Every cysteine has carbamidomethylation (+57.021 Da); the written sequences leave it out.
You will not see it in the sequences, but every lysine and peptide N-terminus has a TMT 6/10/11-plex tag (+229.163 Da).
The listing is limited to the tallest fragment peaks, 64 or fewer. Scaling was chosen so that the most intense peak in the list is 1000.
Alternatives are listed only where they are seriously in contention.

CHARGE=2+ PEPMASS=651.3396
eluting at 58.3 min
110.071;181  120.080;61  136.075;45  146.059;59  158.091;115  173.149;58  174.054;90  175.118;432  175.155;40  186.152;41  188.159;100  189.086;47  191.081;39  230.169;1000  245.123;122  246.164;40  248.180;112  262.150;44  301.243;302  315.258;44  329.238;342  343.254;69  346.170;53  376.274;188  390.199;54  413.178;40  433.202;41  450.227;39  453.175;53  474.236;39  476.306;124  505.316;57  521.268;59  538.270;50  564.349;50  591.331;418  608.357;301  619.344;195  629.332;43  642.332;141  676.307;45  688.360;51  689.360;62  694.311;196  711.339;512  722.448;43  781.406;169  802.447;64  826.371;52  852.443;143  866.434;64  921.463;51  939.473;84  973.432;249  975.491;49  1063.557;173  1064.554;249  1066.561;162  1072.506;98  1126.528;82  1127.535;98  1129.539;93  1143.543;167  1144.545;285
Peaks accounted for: 175.118 y1, 262.150 y2, 450.227 y4, 521.268 y5, 711.339 y6, 826.371 y7, 973.432 y8, 329.238 b1, 476.306 b2, 591.331 b3, 781.406 b4, 852.443 b5, 939.473 b6, 158.091 y1-NH3, 245.123 y2-NH3, 346.170 y3-NH3, 433.202 y4-NH3, 694.311 y6-NH3, 921.463 b6-H2O, 301.243 a1, 642.332 p-H2O^2+, 189.086 int ST, 453.175 int FDW[+3.9949], 120.080 imm. F, 230.169 cleaved tag
Putative IDs:
* VFDW[+3.9949]ASTSR [fairly high]
Mods: oxidation to kynurenine on W4
Formula: C55[13C]4H89N14[15N]O18
Calculated mass: 1300.6615 Da
Precursor error: +2.4 ppm
Cleavages seen: 8 of 8
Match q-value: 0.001
Protein's organism: Mus musculus
Residues whose order the peaks leave open: none

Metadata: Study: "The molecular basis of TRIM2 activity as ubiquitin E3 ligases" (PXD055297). Organisms in this study: Homo sapiens and Mus musculus. Sample details: method: TMT isobaric labelling, high pH reversed-phase fractionation, nanoLC-MS/MS DDA; fraction: fraction 3. Proteins were subjected to digestion with trypsin. Fragmentation technique: HCD.